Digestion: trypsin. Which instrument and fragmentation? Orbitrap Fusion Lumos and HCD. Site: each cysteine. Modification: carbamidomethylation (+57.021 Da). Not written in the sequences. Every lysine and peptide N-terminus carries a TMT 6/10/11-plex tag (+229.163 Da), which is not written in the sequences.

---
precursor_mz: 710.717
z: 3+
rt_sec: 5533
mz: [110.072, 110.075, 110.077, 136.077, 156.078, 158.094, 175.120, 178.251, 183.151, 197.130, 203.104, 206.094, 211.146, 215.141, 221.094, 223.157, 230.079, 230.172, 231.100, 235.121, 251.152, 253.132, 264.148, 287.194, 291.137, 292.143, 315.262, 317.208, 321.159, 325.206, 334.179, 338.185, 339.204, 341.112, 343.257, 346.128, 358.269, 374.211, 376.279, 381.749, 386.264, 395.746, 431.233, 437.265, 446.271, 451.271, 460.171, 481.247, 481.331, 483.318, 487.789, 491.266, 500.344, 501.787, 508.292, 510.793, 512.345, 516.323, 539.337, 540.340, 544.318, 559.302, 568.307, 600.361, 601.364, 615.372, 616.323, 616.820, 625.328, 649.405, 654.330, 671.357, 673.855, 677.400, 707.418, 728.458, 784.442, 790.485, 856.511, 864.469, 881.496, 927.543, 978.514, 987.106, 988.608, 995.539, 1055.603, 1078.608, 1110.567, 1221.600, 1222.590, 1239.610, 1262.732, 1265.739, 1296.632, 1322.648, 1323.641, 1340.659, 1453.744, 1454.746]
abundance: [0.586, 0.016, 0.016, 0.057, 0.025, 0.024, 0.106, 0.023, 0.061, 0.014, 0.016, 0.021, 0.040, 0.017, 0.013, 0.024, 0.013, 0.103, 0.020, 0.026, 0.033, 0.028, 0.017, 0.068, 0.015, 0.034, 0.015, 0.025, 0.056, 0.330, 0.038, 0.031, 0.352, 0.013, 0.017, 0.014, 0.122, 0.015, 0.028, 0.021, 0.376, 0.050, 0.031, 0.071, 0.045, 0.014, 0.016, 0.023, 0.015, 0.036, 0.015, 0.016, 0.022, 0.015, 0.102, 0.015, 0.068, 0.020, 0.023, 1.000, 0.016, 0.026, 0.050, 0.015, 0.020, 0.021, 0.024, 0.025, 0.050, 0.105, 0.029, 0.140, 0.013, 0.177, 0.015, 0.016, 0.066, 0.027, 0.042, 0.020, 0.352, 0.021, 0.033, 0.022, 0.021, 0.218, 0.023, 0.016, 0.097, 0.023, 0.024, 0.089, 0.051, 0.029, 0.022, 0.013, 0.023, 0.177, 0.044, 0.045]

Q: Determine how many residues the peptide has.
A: The peptide is 17 residues long.

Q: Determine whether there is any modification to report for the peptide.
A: Negative.

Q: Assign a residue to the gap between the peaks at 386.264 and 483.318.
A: Gap: 97.054 | Match: proline (P) | Residue mass: 97.053

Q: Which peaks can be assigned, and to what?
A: 110.07 (Imm-H), 136.08 (Imm-Y), 158.09 (y1-NH3), 175.12 (y1), 183.15 (int PL-CO), 197.13 (int VP), 203.10 (int TE-CO), 211.15 (int PL), 215.14 (int LT), 221.09 (int YG), 223.16 (int HL-CO), 230.08 (int DN), 230.17 (cleaved tag), 231.10 (int TE), 251.15 (int HL), 287.19 (b1), 292.14 (int PGH), 321.16 (y2-NH3), 334.18 (int LYG), 338.19 (y2), 339.20 (b5 2+), 346.13 (int TED), 358.27 (a2), 374.21 (int PLY), 386.26 (b2), 395.75 (b6 2+), 431.23 (int PLYG), 437.27 (b7-H2O 2+), 446.27 (b7 2+), 451.27 (y3), 460.17 (int TEDN), 481.25 (int HLTE), 483.32 (b3), 491.27 (y4-NH3), 501.79 (b8-H2O 2+), 508.29 (y4), 510.79 (b8 2+), 512.35 (a4), 540.34 (b4), 544.32 (int PLYGL), 559.30 (b9-H2O 2+), 568.31 (b9 2+), 616.32 (b10-H2O 2+), 616.82 (b10-NH3 2+), 625.33 (b10 2+), 649.41 (a5), 654.33 (y5-NH3), 671.36 (y5), 673.86 (b11 2+), 677.40 (b5), 784.44 (y6), 790.49 (b6), 864.47 (y7-NH3), 881.50 (y7), 978.51 (b16 2+), 995.54 (y8), 1110.57 (y9), 1221.60 (y10-H2O), 1222.59 (y10-NH3), 1239.61 (y10), 1322.65 (y11-H2O), 1323.64 (y11-NH3), 1340.66 (y11), 1453.74 (y12), 1454.75 (y12 M+1)

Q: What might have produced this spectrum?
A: {"GVPGHLTEDNPLYGLYR": "near certain, 99%"}